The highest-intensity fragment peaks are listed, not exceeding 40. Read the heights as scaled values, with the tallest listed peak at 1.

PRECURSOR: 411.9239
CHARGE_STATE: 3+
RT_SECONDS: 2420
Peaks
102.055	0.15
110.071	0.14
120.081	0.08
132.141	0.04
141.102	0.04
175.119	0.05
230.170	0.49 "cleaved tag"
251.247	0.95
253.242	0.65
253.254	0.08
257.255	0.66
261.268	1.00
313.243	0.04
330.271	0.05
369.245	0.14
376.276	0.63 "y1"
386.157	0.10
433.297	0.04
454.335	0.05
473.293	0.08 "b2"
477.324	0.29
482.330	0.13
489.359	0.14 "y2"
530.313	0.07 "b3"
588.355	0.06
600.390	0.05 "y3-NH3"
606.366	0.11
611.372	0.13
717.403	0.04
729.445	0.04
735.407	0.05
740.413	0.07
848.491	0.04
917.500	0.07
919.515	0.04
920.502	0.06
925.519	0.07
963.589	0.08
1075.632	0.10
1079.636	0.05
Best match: DK(tmt)GSQIK(tmt) [0.30] / DK(tmt)GSQLK(tmt) [0.30]
These differ only by I and L, which have the same mass.
Observed mass: 1232.750 Da

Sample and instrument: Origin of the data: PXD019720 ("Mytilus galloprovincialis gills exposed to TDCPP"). The analysed material came from Mytilus galloprovincialis. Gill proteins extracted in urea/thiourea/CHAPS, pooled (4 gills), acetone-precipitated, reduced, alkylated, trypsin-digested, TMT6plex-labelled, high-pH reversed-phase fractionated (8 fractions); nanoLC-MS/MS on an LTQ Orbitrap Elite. The sample: run type: fraction series; material: gills; mixed conditions: control, solvent control (acetone) and TDCPP 10 µg/L at 7 and 28 days; extract: high pH reversed-phase peptide fraction; fraction: fraction 4. Peptides were generated by digestion with trypsin. Tandem mass spectra were obtained on LTQ Orbitrap Elite.